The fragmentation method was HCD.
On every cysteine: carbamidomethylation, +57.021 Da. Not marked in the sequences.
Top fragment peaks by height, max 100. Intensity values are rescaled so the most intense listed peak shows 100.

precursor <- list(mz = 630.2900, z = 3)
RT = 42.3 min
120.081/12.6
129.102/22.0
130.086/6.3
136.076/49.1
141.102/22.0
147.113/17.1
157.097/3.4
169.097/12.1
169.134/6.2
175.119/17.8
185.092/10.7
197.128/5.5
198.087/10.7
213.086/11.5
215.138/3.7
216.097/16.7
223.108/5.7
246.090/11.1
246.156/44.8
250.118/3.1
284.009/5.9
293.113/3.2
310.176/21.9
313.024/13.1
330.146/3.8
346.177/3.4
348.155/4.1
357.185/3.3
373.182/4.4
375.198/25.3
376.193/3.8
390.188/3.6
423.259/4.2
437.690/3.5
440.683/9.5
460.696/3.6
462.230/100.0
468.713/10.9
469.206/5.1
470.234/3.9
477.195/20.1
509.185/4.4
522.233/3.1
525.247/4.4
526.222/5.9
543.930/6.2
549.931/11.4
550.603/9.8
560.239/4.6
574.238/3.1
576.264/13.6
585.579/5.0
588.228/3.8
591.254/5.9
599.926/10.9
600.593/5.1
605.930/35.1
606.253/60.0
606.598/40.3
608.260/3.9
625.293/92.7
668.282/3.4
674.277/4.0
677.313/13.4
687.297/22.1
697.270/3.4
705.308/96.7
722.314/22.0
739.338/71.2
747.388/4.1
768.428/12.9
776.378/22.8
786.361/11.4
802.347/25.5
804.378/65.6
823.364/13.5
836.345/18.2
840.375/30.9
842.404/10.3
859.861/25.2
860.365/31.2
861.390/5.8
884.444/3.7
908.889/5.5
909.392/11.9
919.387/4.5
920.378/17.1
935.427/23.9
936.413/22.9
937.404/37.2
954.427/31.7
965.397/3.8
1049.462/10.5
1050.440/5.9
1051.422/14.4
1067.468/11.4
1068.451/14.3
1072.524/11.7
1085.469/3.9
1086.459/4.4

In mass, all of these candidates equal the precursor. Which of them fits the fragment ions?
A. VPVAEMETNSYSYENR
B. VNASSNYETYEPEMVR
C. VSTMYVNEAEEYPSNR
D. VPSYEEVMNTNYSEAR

The answer is D. The b and y ion matches total 2 for A, 1 for B, 2 for C and 13 for D.

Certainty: very likely
What each peak is:
- 136.076: immonium Y
- 157.097: int(PS-CO)
- 169.134: a2
- 175.119: y1
- 185.092: int(PS)
- 197.128: b2
- 198.087: int(NT-H2O)
- 216.097: int(NT)
- 223.108: y4-NH3^2
- 246.090: int(MN)
- 246.156: y2
- 293.113: int(YE)
- 330.146: int(PSY-H2O)
- 348.155: int(PSY)
- 357.185: y3-H2O
- 375.198: y3
- 462.230: y4
- 468.713: y8-H2O^2
- 469.206: y8-NH3^2
- 477.195: int(PSYE)
- 509.185: int(SYEE)
- 576.264: b5
- 625.293: y5
- 677.313: a6
- 687.297: b6-H2O
- 705.308: b6
- 722.314: y6-NH3
- 739.338: y6
- 776.378: a7
- 786.361: b7-H2O
- 804.378: b7
- 823.364: y7-NH3
- 936.413: y8-H2O
- 937.404: y8-NH3
- 954.427: y8
- 1049.462: b9
- 1085.469: y9